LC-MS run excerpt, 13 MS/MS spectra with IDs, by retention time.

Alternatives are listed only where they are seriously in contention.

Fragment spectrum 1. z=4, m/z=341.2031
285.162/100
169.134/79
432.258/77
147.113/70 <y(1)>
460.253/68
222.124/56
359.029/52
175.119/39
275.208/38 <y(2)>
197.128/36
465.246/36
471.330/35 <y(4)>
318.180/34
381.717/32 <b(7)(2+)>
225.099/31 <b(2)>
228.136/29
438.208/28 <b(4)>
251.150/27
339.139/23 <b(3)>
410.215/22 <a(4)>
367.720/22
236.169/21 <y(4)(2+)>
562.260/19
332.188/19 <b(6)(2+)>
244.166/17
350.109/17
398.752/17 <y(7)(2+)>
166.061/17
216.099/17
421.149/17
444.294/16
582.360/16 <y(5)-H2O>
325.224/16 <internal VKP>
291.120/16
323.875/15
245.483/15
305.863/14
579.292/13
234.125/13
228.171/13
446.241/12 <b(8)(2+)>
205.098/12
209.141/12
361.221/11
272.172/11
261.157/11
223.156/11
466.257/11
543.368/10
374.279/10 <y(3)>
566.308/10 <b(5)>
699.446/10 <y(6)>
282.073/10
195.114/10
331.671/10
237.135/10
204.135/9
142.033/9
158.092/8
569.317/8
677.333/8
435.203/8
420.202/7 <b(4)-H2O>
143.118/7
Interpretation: HSNVKPVEPVKK 0.99
Residues the ladder does not order: H1-S2
Further peaks fit a co-eluting peptide: TNFGGGK, 2+, precursor 340.67. Ions: 204.135: y(2), 216.099: b(2), 261.157: y(3), 318.180: y(4), 465.246: y(5), 579.292: y(6)

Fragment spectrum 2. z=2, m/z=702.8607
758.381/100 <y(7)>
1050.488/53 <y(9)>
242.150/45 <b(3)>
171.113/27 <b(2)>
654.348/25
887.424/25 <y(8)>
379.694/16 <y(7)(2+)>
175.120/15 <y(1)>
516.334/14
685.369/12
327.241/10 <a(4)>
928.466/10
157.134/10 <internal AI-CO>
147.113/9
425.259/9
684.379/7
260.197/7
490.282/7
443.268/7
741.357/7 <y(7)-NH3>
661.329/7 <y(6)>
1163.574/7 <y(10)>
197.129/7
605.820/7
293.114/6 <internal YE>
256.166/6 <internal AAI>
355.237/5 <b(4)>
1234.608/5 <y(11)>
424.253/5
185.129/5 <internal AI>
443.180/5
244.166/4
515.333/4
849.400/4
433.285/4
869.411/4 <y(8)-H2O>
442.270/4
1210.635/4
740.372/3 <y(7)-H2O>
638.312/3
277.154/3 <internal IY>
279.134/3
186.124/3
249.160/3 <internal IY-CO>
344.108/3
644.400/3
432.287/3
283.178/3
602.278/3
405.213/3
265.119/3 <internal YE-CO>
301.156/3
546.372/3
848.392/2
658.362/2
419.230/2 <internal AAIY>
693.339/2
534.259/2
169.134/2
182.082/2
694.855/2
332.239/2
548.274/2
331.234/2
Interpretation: VAAIYEPPQSSSR 0.99
Residues the ladder does not order: V1-A2, P8-S12

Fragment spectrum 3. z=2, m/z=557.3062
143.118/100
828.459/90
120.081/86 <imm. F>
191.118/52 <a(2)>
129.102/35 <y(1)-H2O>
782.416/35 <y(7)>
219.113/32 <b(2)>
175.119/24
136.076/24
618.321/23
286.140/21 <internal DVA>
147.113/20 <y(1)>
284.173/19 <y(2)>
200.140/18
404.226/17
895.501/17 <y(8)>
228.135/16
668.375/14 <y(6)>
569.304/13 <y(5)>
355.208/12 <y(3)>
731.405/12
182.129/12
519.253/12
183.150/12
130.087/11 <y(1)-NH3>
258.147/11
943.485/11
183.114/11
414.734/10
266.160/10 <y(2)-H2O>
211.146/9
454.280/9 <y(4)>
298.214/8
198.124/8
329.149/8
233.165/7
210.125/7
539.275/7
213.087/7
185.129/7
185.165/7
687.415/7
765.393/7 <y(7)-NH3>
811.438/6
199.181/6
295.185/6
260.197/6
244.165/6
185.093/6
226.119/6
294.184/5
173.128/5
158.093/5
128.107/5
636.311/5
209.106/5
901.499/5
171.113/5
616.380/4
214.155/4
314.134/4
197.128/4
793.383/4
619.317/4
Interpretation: AFINVDVAHK 0.99
Residues the ladder does not order: A1-F2

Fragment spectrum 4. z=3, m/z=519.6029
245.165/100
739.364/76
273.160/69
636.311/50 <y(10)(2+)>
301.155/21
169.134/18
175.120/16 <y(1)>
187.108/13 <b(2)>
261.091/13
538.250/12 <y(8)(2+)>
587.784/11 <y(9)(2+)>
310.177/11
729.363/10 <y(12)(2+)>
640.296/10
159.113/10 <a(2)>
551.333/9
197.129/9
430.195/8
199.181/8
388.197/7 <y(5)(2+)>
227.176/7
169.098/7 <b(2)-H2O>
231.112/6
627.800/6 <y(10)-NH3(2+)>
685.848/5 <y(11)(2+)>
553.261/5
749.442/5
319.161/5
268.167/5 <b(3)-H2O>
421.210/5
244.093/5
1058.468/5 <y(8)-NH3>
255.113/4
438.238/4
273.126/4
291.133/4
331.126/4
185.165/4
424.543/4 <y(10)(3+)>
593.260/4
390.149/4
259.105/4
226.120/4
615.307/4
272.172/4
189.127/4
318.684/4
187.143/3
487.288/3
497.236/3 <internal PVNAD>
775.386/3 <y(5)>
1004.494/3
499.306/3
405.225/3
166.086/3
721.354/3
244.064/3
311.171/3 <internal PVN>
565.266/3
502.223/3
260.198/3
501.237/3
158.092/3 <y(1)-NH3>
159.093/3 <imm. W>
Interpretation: VSVPVNADEEWRR 0.90
Residues the ladder does not order: N6-D8, E9-R12

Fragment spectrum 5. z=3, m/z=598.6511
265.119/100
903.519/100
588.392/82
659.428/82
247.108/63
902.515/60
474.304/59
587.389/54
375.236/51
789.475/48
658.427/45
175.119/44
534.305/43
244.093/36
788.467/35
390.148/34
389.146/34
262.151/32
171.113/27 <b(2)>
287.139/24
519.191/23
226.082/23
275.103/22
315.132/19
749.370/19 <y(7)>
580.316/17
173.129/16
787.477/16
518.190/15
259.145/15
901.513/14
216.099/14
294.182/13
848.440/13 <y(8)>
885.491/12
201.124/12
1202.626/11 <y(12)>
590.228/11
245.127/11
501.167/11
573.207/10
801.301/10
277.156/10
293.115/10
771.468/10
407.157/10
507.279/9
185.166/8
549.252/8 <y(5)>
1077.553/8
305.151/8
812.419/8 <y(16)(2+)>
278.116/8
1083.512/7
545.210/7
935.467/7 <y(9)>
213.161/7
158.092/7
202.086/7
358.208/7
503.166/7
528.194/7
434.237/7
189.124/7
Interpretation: VAAVNHGPLSVSIDATDK 0.90
Residues the ladder does not order: V1-A2, A3-H6, G7-L9, S12-I13, D14-K18

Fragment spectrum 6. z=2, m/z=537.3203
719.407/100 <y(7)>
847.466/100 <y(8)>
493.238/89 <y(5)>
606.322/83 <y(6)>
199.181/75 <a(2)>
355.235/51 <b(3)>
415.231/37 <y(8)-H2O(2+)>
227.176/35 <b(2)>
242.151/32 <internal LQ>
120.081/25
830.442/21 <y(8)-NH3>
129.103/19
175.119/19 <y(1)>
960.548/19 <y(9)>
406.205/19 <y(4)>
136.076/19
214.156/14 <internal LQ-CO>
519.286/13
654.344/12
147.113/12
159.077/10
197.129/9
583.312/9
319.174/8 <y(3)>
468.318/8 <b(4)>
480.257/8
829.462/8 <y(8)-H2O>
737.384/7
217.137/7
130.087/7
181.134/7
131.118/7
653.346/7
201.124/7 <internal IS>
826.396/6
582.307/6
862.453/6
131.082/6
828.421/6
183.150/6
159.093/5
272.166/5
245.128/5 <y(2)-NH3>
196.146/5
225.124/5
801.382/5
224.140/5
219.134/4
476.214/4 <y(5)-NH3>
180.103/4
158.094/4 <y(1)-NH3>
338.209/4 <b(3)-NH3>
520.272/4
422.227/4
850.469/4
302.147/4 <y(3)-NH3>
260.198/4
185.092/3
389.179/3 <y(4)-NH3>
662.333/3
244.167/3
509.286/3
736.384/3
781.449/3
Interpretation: ILQLISSGSR 0.99
Residues the ladder does not order: G8-S9

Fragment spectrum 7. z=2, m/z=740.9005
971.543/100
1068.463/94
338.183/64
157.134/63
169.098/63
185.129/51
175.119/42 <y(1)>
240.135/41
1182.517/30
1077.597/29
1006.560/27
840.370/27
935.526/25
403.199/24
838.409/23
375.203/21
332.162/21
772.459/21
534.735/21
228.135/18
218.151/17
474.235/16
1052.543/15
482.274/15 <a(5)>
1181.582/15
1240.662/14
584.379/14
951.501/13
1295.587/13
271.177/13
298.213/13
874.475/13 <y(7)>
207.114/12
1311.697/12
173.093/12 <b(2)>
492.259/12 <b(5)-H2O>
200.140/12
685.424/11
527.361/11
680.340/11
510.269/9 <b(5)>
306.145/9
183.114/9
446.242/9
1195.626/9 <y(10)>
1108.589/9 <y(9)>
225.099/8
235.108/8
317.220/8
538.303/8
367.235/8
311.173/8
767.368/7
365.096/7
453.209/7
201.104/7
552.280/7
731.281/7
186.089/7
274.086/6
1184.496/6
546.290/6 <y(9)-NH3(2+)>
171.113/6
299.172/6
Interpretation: TALSHPWLTLADR 0.99
Residues the ladder does not order: T1-A2, W7-D12
Further peaks fit a co-eluting peptide: AILNPMC[Carbamidomethyl]QVDYR, 2+, precursor 740.36. Ions: 185.129: b(2), 298.213: b(3), 338.183: y(2), 453.209: y(3), 552.280: y(4), 680.340: y(5), 840.370: y(6), 1068.463: y(8), 1295.587: y(10)

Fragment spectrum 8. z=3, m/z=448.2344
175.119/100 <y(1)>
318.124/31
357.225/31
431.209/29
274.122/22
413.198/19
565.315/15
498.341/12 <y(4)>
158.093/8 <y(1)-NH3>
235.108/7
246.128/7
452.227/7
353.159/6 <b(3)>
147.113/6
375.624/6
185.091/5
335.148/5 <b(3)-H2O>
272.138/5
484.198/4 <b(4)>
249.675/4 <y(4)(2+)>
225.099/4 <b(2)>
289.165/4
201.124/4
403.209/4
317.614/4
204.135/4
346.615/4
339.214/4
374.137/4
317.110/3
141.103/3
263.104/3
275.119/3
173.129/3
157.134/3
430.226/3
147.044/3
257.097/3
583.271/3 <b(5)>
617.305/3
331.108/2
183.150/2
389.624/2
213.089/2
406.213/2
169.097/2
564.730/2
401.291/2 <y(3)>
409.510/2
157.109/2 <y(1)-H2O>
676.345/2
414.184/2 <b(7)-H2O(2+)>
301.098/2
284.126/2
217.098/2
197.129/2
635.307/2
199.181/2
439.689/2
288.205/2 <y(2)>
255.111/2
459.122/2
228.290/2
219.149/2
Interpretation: SHQMVFDPLLR 0.90
Residues the ladder does not order: S1-H2, F6-D7

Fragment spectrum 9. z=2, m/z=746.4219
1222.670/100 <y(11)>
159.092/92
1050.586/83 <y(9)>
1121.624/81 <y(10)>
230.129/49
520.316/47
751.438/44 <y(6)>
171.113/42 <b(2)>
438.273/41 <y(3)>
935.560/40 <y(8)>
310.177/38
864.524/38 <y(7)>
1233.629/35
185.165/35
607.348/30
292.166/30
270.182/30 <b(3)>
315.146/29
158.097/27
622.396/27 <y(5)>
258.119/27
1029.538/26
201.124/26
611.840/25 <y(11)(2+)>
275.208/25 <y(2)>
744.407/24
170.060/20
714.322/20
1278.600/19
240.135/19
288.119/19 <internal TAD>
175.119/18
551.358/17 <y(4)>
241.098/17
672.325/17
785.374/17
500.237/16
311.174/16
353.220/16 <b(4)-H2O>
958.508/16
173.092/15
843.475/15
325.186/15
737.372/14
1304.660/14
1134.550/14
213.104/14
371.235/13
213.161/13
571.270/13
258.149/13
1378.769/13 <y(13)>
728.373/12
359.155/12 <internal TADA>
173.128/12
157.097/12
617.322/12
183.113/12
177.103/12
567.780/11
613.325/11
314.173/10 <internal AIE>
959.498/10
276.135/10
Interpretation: LGVTADAIEAIYKK 0.90
Residues the ladder does not order: none

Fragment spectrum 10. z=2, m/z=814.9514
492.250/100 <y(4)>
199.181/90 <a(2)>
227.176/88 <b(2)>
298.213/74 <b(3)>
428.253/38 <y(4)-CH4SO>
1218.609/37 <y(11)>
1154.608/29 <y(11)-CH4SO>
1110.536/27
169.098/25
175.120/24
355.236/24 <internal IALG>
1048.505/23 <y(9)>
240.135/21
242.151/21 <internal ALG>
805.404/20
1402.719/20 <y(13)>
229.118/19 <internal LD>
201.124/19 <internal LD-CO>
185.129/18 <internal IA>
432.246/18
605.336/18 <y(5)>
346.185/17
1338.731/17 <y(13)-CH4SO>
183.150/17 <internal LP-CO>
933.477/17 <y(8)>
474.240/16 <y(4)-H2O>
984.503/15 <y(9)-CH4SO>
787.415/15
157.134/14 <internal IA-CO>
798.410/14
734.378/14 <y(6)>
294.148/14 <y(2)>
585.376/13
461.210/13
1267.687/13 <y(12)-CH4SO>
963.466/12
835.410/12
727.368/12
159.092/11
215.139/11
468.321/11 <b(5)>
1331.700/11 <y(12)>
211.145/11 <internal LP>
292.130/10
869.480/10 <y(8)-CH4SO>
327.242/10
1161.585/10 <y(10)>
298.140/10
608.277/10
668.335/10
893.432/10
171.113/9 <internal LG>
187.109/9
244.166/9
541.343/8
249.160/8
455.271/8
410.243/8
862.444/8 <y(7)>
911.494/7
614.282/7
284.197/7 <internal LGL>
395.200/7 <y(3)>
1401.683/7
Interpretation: IIALGLDAQELPTM[Oxidation]K 0.99
Residues the ladder does not order: M14-K15

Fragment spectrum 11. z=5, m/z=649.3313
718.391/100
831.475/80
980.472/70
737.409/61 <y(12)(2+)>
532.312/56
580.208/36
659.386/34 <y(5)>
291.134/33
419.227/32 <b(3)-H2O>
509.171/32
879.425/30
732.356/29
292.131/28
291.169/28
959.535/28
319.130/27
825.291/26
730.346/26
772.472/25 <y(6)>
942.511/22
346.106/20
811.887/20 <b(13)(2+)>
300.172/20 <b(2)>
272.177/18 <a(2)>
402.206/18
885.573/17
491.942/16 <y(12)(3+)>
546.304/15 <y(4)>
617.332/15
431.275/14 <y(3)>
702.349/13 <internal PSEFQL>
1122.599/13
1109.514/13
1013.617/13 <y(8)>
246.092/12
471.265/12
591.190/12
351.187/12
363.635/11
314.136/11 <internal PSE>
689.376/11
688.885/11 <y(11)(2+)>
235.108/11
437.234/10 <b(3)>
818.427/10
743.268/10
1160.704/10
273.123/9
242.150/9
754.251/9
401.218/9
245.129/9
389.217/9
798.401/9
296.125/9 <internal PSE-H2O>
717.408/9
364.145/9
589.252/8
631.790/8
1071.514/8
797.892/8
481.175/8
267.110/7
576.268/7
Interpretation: LWHEGHKDIVEDYFPSEFQLILDQKR 0.90
Residues the ladder does not order: L1-W2, E4-Y13, S16-F18, Q19-L20, Q24-R26

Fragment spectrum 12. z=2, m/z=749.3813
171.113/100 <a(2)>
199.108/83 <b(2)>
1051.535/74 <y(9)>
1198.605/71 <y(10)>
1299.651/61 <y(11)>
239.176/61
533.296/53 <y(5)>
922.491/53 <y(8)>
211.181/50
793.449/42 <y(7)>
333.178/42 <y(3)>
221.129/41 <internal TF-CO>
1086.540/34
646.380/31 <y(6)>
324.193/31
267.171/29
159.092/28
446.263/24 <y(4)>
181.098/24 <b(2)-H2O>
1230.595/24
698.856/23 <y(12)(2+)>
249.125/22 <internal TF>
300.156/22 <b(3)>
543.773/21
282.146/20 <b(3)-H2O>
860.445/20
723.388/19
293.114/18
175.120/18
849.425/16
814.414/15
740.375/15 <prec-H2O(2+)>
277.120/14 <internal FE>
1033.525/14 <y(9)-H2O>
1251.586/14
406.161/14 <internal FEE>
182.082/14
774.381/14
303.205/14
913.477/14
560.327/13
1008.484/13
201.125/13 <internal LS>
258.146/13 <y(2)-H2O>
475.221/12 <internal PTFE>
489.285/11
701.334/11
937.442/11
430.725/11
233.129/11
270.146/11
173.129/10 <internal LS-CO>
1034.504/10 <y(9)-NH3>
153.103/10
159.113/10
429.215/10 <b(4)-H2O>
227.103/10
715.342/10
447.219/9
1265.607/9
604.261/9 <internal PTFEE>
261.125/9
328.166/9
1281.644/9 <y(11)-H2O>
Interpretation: TPTFEEFLSLGEK 0.99
Residues the ladder does not order: G11-K13

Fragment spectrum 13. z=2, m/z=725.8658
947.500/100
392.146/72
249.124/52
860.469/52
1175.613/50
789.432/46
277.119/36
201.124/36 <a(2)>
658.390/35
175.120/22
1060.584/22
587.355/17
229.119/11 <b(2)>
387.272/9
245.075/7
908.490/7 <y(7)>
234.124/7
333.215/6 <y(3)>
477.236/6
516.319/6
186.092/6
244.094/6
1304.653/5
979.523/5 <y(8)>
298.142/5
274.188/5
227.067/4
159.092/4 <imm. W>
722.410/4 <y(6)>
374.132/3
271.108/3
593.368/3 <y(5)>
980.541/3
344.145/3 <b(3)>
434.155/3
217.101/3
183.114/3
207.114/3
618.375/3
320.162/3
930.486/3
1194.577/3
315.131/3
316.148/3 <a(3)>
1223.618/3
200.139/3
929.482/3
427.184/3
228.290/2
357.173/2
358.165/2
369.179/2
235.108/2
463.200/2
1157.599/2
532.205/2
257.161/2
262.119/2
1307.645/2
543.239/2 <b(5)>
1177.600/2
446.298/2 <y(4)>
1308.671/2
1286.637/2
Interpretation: DIDQAWEFISVK 0.90
Residues the ladder does not order: D1-I2, S10-K12

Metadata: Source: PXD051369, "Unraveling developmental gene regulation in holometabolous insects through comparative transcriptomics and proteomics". Origin (species): Bombyx mori. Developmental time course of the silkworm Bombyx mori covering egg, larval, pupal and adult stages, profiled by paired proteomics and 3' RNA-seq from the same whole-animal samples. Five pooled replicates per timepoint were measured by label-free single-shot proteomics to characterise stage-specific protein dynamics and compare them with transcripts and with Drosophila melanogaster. Cryo-milled whole animals lysed in LDS/DTT, short NuPAGE gel run, in-gel trypsin digestion, C18 StageTips; 50 cm C18 nanoLC, Orbitrap Exploris 480, positive mode, top-20 DDA; MaxQuant LFQ. Conditions of this sample: material: whole animal; time: pupa, day 3 post-pupation; stage: pupa. Protein digestion was performed with trypsin. Instrument and fragmentation method: Orbitrap Exploris 480, HCD.